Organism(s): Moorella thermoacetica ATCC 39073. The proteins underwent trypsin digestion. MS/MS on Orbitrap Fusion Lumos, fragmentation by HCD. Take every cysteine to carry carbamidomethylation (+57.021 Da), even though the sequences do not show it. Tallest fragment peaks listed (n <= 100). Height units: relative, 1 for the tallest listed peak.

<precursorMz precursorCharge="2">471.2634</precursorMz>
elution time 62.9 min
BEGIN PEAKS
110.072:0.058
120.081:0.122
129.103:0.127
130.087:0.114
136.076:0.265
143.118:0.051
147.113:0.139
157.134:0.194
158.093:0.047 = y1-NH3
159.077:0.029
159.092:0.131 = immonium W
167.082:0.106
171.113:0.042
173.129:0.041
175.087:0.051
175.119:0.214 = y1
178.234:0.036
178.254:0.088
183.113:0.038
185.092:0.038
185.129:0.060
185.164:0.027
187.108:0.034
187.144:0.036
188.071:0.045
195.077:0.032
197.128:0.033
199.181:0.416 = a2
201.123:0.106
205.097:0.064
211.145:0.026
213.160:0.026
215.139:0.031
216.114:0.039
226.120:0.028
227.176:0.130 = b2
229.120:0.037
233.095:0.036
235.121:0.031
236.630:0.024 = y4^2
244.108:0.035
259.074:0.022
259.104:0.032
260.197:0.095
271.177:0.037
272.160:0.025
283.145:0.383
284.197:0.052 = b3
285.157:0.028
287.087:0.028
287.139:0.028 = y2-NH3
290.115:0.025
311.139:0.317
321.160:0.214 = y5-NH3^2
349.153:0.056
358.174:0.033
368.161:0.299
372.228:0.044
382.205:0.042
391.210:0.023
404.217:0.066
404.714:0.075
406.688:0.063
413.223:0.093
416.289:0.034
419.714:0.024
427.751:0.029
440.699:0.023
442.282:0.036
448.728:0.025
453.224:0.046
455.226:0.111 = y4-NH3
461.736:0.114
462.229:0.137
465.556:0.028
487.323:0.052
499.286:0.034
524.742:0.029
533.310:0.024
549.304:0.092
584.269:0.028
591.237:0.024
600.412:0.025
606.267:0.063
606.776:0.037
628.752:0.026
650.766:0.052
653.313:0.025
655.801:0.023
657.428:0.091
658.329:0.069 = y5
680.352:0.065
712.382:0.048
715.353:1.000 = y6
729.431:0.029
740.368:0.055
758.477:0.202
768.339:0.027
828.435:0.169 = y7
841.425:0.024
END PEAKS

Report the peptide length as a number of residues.
Its length is 8 residues.

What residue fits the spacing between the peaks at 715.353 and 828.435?
Gap of 113.082 observed, consistent with residue mass 113.084 for leucine or isoleucine (L/I).

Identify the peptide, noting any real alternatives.
LLGWPAER, probability 99%
Further peaks fit a co-eluting peptide: ALTGLAGVLK (2+), giving y1 147.113; b2 185.129; y2 260.197; y4 416.289; y5 487.323; y6 600.412; y7 657.428; y8 758.477